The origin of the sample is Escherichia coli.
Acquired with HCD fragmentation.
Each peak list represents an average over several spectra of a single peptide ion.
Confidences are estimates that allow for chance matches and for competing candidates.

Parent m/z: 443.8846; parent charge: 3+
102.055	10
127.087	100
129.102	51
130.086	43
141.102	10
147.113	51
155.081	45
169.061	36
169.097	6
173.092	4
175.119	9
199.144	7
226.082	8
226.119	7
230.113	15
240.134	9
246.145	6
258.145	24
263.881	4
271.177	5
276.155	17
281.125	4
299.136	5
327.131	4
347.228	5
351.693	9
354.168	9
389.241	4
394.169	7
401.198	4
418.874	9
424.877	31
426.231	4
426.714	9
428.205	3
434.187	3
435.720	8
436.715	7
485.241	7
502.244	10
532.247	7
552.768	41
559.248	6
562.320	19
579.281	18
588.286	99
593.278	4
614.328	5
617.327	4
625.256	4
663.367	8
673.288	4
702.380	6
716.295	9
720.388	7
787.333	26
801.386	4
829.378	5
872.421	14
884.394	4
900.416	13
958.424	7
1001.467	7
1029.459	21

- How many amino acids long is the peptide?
  Number of residues: 12.

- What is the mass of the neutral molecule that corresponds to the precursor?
  1328.632 Da, which is the difference m/z − 1.00728 multiplied by 3.

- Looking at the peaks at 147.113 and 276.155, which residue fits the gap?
  For a gap of 129.042, the match is glutamate (E), with residue mass 129.043.

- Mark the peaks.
  y1 at 147.113, y2 at 276.155, y3 at 389.241, y5 at 617.327, y8²⁺ at 502.244, y9²⁺ at 552.768, y10²⁺ at 588.286, y11³⁺ at 424.877, b2 at 155.081, b3 at 226.119, y1-H2O at 129.102, y1-NH3 at 130.086, y2-H2O at 258.145, y10-H2O²⁺ at 579.281, a2 at 127.087, internal PA-CO at 141.102, internal PA at 169.097, internal AT at 173.092, immonium E at 102.055

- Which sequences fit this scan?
  GPATDRDNNLEK, confident